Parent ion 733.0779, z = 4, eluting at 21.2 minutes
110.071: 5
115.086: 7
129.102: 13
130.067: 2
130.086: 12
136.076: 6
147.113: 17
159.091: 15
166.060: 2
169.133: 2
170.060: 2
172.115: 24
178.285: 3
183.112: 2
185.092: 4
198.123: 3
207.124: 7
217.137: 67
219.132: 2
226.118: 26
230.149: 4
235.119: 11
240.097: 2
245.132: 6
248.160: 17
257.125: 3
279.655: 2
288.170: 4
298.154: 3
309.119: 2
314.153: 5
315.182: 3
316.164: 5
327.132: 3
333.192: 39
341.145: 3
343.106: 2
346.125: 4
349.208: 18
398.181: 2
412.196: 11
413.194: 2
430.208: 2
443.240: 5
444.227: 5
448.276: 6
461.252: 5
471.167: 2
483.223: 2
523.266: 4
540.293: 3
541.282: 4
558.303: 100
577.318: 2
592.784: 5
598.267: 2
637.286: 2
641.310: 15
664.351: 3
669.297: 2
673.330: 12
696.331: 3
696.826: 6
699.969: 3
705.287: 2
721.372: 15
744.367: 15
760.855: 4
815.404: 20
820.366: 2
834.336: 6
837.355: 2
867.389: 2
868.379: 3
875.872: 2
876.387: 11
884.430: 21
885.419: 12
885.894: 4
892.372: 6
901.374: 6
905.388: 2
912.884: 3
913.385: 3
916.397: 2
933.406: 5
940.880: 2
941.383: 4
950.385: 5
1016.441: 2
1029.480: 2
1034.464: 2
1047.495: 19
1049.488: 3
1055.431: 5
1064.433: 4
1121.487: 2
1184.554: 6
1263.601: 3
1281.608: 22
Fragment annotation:
y1 +K 147.113
y2 +W 333.192
y3 +Q 461.252
y4 +P 558.303
y4++ 279.655
y5 +D 673.330
y6 +A 744.367
y7 +A 815.404
b15++ 876.387
y1-H2O 129.102
y1-NH3 130.086
y2-H2O 315.182
y2-NH3 316.164
y3-H2O 443.240
y3-NH3 444.227
y4-H2O 540.293
y4-NH3 541.282
b3-H2O 343.106
b4-H2O 471.167
b15-H2O++ 867.389
internal DPQ 341.145
internal PHY 398.181
internal PQW 412.196
imm H 110.071
imm Y 136.076
imm W 159.091
Peptide call: ECQQPHYYGSEVTTKM[+15.9949]LCAADPQWK
Est. probability: 90%
Other candidates: none
Elemental formula: C127H189N33O41S3; Calculated monoisotopic mass: 2928.2881 Da; Intensity explained: 40%; Precursor neutral mass: 2928.282 Da; Order taken from the database: E1-K15, M16-C18

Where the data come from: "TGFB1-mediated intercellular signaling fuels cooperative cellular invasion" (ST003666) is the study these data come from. The sample was taken from Homo sapiens. The study asks how leader and follower cell subpopulations, isolated from a collectively invading cancer cell population by image-guided selection (SaGA), communicate during cooperative invasion. Conditioned media from the two subpopulations were compared by label-free proteomics to define differences in their secreted proteins. Recorded for this sample: material: conditioned medium; strain: follower subpopulation. The protease here was trypsin. The mass spectrometer used was Thermo Orbitrap Fusion Lumos Tribrid, with HCD as the fragmentation method.